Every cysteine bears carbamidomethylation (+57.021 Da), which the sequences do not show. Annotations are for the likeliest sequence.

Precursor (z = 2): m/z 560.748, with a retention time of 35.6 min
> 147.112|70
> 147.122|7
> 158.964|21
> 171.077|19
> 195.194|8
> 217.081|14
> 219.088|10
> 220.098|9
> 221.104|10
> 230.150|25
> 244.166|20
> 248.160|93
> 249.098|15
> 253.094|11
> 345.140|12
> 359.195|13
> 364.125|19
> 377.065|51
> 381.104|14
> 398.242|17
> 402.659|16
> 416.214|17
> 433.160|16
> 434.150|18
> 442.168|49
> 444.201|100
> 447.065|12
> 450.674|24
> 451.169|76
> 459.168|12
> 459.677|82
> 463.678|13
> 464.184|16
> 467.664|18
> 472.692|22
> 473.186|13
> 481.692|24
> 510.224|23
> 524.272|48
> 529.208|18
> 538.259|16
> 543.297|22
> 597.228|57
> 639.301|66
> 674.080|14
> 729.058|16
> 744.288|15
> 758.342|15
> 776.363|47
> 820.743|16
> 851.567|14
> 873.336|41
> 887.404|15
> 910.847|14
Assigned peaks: y1 (147.112) | b2 (217.081) | y2-18 (230.150) | y2 (248.160) | HD internal (253.094) | b3 (345.140) | y3-18 (359.195) | y7-17(2+) (444.201) | b4-18 (464.184) | y8(2+) (510.224) | y4 (524.272) | b5 (597.228) | y5 (639.301) | b6 (744.288) | y6-18 (758.342) | y6 (776.363) | b7 (873.336)
First choice: TDQHDFETK 99%
Share of listed intensity explained: 46%; Backbone bonds with an ion: 8 of 8; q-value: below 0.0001; From protein: Translation initiation factor IF-3 (infC, A0A1Z3N990); Location: 90-98; Taxon: Bdellovibrio bacteriovorus; Precursor neutral mass: 1119.481 Da

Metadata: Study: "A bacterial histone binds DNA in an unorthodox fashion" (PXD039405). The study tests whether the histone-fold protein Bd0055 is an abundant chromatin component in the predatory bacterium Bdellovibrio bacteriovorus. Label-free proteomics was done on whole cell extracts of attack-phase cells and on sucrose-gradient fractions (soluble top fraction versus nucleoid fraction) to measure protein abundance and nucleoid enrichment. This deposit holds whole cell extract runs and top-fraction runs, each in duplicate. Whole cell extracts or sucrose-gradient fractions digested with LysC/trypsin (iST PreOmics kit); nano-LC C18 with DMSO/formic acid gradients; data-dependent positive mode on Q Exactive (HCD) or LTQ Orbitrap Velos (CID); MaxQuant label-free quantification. Recorded for this sample: organism: Bdellovibrio bacteriovorus; material: cells; extract: whole cell extract; method: Q Exactive, HCD, 120 min gradient. Digestion was done with trypsin. Method used for fragmentation: HCD.